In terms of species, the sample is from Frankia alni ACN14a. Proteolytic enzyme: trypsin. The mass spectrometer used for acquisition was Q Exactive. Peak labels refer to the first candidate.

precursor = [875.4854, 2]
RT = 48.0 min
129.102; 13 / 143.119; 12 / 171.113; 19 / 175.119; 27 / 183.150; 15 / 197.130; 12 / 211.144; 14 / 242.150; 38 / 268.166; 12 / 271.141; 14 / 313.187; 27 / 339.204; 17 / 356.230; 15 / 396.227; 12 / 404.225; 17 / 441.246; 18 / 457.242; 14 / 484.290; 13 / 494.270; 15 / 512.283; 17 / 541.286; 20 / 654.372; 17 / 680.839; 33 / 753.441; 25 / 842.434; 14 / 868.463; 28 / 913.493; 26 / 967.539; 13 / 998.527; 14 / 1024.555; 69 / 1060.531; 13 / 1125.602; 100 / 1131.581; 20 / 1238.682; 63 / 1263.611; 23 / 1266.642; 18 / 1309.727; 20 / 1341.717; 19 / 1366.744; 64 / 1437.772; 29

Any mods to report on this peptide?
The answer is no.

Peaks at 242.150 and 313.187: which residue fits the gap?
Spacing 71.037 -> alanine (A), residue mass 71.037.

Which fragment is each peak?
143.119 (a2), 171.113 (b2), 175.119 (y1), 242.150 (b3), 271.141 (internal AAAG), 313.187 (b4), 404.225 (y4), 441.246 (b6), 484.290 (a7), 494.270 (b7-H2O), 512.283 (b7), 541.286 (y5), 654.372 (y6), 753.441 (y7), 868.463 (y8), 967.539 (y9), 1024.555 (y10), 1125.602 (y11), 1238.682 (y12), 1309.727 (y13), 1366.744 (y14), 1437.772 (y15)

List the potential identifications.
GLAAAGALTGVDVLHAGTR
Estimated confidence: 99%
Also possible: none in contention